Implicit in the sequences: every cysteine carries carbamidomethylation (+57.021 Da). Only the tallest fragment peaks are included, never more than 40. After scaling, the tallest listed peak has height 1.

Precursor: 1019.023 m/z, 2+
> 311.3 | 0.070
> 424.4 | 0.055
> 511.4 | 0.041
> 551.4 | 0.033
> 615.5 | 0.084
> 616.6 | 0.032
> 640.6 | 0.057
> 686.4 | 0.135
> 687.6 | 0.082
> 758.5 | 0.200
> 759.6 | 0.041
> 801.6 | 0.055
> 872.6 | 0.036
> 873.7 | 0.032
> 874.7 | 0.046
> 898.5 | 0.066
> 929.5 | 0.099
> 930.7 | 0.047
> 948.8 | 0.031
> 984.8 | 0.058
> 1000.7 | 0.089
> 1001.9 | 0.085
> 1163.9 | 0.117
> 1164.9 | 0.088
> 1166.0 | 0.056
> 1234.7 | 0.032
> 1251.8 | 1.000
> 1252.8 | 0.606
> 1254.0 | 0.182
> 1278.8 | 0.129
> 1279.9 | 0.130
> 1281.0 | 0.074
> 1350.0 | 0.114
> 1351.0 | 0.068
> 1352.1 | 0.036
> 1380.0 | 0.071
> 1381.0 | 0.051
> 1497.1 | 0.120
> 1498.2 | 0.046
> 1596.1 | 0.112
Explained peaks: y6 at 615.5 | y7 at 686.4 | y8 at 801.6 | y9 at 872.6 | y10 at 929.5 | y11 at 1000.7 | y12 at 1163.9 | y13 at 1278.8 | y14 at 1350.0 | y15 at 1497.1 | b8 at 874.7 | y6 13C at 616.6 | y10 13C at 930.7 | y12 13C at 1164.9 | y13 13C at 1279.9 | y14 13C at 1351.0 | y15 13C at 1498.2
Candidate peptides:
- LLSNLFAN[+0.9840]YAGADAPADKGK, probability 0.95
Calculated mass: 2036.0215 Da
Explained intensity: 32%

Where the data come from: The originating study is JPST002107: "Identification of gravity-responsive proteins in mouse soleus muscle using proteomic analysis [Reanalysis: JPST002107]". Sampled organism(s): Mus musculus. Cleavage enzyme: trypsin. Acquisition details: instrument LTQ Orbitrap Elite, fragmentation CID. Fragment tolerance: 0.5 m/z.